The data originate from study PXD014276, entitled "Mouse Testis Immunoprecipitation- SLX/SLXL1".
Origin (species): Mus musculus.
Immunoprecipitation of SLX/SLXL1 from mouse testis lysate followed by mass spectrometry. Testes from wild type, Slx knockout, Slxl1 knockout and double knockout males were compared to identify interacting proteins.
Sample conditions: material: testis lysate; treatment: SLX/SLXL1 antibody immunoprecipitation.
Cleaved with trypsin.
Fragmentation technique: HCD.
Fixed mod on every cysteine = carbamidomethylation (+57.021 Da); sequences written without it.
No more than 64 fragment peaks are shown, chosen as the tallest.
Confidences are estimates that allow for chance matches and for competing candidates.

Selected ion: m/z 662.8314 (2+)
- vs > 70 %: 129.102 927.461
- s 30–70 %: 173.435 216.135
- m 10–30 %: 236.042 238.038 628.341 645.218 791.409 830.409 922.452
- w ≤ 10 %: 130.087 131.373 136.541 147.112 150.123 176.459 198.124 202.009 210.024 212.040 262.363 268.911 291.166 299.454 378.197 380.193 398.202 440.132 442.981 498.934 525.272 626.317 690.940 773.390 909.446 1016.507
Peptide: [-17.0265]-QASKPGFTFSSGK
Probability: 99%
Modifications: cyclisation to pyroglutamate on the N-terminus
Theoretical neutral mass: 1323.6459 Da
Precursor mass error: +1.8 ppm
Share of listed intensity explained: 48%
Bond coverage: 8 of 12
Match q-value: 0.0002
Protein match: Coilin (Coil, Q5SU73)
Protein's organism: Mus musculus
What each peak is:
* 129.102 = y1-H2O
* 130.087 = y1-NH3
* 147.112 = y1
* 291.166 = y3
* 378.197 = y4
* 380.193 = b4-H2O
* 398.202 = b4
* 525.272 = y5
* 626.317 = y6
* 773.390 = y7
* 830.409 = y8
* 909.446 = y9-H2O
* 927.461 = y9